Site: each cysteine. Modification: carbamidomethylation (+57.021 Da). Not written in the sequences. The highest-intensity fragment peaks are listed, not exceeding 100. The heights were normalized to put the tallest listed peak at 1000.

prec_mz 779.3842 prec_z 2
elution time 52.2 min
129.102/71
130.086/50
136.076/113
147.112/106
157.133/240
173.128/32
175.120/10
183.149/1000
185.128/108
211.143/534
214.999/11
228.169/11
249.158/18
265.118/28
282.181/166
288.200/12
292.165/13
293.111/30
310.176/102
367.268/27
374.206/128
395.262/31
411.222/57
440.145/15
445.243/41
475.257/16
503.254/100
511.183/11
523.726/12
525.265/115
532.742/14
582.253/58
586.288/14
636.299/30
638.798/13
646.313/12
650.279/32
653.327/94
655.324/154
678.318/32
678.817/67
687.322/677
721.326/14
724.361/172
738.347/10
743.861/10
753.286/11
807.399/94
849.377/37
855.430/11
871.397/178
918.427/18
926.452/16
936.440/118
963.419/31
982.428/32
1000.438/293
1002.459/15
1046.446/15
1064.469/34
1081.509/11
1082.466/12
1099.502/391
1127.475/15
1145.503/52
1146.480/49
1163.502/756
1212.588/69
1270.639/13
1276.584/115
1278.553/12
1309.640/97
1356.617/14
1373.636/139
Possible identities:
#1 ALPIYEM(+15.99)AQNTYK | 99%
Modified residues: oxidation on M7 | Molecular formula: C70H108N16O22S | Calculated mass: 1556.7545 Da | Share of listed intensity explained: 90% | Bond coverage: 12 of 12 | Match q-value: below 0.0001 | Source protein: Apolipophorins (100120378, A0A7M7G5E8) | Residues: 2653-2665 | Taxon: Nasonia vitripennis
Fragment assignments: y1-H2O = 129.102, y1-NH3 = 130.086, immonium Y = 136.076, y1 = 147.112, a2 = 157.133, int. LP-CO = 183.149, b2 = 185.128, int. LP = 211.143, int. TY = 265.118, b3 = 282.181, y2-H2O = 292.165, int. YE = 293.111, y2 = 310.176, a4 = 367.268, int. PIY = 374.206, b4 = 395.262, y3 = 411.222, int. YEM(+15.99) = 440.145, int. YEM(+15.99)A = 511.183, y4 = 525.265, y9(2+) = 582.253, y5-NH3 = 636.299, y10(2+) = 638.798, int. PIYEM(+15.99) = 650.279, y5 = 653.327, y11-CH4SO(2+) = 655.324, y11-H2O(2+) = 678.318, y11(2+) = 687.322, y6 = 724.361, y12(2+) = 743.861, y7-CH4SO = 807.399, y7 = 871.397, y8-CH4SO = 936.440, y8-H2O = 982.428, y8 = 1000.438, y9-CH4SO = 1099.502, y9-NH3 = 1146.480, y9 = 1163.502, y10-CH4SO = 1212.588, y10 = 1276.584, y11-CH4SO = 1309.640, y11-NH3 = 1356.617, y11 = 1373.636

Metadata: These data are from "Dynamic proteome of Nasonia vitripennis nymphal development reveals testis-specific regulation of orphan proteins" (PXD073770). The origin of the sample is Nasonia vitripennis. Enzymatic digestion was performed using trypsin. Mass spectrometer: Q Exactive HF.